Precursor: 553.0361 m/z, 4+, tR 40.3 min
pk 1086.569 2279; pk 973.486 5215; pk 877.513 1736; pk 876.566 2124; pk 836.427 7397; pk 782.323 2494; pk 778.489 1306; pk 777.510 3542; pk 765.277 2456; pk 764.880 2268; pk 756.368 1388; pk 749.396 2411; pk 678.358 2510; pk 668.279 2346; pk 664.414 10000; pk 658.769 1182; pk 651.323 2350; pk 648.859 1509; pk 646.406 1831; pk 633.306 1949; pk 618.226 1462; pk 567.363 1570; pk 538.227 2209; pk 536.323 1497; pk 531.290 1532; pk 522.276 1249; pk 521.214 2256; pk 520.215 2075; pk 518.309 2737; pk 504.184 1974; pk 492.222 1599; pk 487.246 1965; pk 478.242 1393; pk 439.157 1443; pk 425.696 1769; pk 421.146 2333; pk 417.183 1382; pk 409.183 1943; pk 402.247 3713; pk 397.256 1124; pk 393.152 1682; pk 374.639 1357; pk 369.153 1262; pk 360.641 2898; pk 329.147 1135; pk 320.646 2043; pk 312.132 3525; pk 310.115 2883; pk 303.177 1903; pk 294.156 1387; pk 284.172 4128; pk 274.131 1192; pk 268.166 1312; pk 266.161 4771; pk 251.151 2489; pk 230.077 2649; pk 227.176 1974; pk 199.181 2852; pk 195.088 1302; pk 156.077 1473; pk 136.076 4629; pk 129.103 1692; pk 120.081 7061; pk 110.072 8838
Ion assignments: y2 +HK = 284.172, y3 +I = 397.256, y5 +GL = 567.363, y6 +P = 664.414, y8 +VL = 876.566, b5 = 521.214, b6 +F = 668.279, b7 +N = 782.323, y1-H2O = 129.103, y2-H2O = 266.161, y12-H2O^2 = 648.859, b3-H2O = 274.131, b5-NH3 = 504.184, b12-NH3^2 = 658.769, int LPG = 268.166, int GHV = 294.156, int DGH = 310.115, int DGHV = 409.183, int EDGH = 439.157, int PGLIH = 518.309, imm. H = 110.072, imm. F = 120.081
ID: GPHDNFNIEDGHVLPGLIHK - fairly high, 90%
PTMs: none
Molecular formula: C99H149N29O29
Monoisotopic mass: 2208.1076 Da
Mass error: +3.5 ppm
Bond coverage: 8 of 19
Protein: GDP-L-fucose synthase (GFUS, Q13630)
Protein positions: 175-194
Neutral mass: 2208.115 Da
Residues the ladder does not order: G1-N5, I8-H12, V13-L14, G16-L17, H19-K20
Likely also present: MNDNVLHSAFEVGAR/3 at m/z 553.94, with y3 = 303.177, y4 = 402.247, y5 = 531.290, y6 = 678.358, y7 = 749.396, y8 = 836.427, y9 = 973.486, y10 = 1086.569

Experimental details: The sample was sourced from Homo sapiens. Fragmented by HCD.